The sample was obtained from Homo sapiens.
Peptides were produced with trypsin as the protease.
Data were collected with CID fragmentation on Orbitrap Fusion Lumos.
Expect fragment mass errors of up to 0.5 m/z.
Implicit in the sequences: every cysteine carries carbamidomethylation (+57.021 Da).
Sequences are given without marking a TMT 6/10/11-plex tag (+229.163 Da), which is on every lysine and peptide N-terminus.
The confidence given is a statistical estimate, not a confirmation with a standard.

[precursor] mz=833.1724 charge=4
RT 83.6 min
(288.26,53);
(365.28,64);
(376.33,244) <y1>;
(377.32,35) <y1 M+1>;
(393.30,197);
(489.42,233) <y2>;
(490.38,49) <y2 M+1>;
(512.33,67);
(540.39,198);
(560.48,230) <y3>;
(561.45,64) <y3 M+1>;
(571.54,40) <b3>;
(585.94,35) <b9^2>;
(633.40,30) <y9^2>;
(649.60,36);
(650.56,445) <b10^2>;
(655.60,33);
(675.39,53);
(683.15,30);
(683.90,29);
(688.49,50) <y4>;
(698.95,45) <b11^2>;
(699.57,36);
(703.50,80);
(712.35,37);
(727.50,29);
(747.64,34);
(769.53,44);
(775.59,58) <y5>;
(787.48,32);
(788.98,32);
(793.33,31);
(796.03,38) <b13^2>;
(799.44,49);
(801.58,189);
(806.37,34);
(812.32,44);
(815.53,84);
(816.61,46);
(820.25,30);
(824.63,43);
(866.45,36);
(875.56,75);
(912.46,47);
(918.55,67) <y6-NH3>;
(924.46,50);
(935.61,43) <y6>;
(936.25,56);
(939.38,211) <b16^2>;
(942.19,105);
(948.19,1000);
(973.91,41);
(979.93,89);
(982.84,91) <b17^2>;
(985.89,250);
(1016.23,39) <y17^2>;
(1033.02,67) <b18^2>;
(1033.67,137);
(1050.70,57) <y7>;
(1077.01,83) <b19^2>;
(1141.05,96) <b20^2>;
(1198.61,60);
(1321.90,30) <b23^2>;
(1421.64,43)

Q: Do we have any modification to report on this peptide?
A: No reportable modification.

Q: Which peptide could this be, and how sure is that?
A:
1. DLLPSGSRDEPPPASQSTSQDCSQALK, 0.99